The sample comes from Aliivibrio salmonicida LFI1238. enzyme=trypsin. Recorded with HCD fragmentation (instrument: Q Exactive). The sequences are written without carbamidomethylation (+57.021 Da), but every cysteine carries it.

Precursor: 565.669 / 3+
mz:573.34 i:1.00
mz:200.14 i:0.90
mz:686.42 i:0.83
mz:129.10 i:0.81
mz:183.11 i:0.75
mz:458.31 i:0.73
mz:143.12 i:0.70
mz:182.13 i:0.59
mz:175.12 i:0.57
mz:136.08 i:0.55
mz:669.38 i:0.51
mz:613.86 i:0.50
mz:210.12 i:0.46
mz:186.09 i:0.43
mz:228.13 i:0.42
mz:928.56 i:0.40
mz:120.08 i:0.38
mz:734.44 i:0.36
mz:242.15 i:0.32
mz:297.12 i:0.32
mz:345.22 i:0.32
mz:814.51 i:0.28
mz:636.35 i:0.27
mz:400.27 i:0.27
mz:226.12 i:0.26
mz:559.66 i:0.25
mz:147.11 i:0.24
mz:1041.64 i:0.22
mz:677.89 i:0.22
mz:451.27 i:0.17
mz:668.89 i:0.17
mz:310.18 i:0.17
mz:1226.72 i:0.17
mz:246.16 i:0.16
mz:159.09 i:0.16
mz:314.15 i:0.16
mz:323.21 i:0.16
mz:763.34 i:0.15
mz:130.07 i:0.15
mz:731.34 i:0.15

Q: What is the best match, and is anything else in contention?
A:
  QVIQGQLNKLDIVAR (prob. 99%)

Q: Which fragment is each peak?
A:
175.12 → y1
186.09 → internal QG
200.14 → a2
210.12 → b2-H2O
228.13 → b2
242.15 → internal IQ
246.16 → y2
314.15 → internal QGQ
323.21 → b3-H2O
345.22 → y3
451.27 → b4-H2O
458.31 → y4
559.66 → p-H2O(3+)
573.34 → y5
613.86 → y11(2+)
636.35 → b6-H2O
668.89 → y12-H2O(2+)
677.89 → y12(2+)
686.42 → y6
734.44 → y13(2+)
814.51 → y7
928.56 → y8
1041.64 → y9
1226.72 → y11

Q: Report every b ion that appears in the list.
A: b2.

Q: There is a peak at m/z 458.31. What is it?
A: What appears at m/z 458.31 is y4, namely the last 4 residues (IVAR), charge 1+.